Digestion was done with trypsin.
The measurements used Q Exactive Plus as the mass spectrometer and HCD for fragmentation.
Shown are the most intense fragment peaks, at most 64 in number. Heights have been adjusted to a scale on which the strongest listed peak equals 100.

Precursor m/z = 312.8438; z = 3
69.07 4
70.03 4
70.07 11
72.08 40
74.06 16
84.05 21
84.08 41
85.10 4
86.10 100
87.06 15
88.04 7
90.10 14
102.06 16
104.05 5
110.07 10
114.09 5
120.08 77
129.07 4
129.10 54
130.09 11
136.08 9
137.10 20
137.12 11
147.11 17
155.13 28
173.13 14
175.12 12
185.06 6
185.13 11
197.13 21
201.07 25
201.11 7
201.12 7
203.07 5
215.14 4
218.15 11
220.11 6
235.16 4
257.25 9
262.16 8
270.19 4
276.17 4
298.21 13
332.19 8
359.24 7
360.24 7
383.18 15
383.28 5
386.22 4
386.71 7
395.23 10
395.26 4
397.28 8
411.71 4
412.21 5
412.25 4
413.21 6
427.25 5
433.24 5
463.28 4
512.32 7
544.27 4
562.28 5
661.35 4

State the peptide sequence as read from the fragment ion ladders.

The neutral mass calculated from the precursor m/z 312.8438 and charge 3+ is 935.510 Da.

y-ion series, C-terminus onward, starting at 19.018 (water plus a proton):
y1 147.11: +128.09 = K
y2 218.15: +71.04 = A
y3 332.19: +114.04 = N
y4 433.24: +101.05 = T
y5 562.28: +129.04 = E
y6 661.35: +99.07 = V
From the final y ion to the whole peptide (MH+): 275.17 = tentatively F + K, order unknown

Putting the steps together: (275.17 Da)VETNAK. This is not a full sequence.

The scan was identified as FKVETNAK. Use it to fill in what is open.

FK accounts for the 275.17 gap (calc. 275.163).
Total: 935.508 Da calculated, 935.510 Da from the precursor.

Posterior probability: 0.99
Peaks accounted for:
- immonium V, 72.08
- y1 2+, 74.06
- immonium E-H2O, 84.05
- immonium K-NH3, 84.08
- immonium N, 87.06
- immonium E, 102.06
- immonium F, 120.08
- y1-H2O, 129.10
- y1-NH3, 130.09
- y1, 147.11
- y2-NH3, 201.12
- y2, 218.15
- b2, 276.17
- y3, 332.19
- y7-H2O 2+, 386.22
- y7-NH3 2+, 386.71
- y7 2+, 395.23
- y4, 433.24
- y5-H2O, 544.27
- y5, 562.28
- y6, 661.35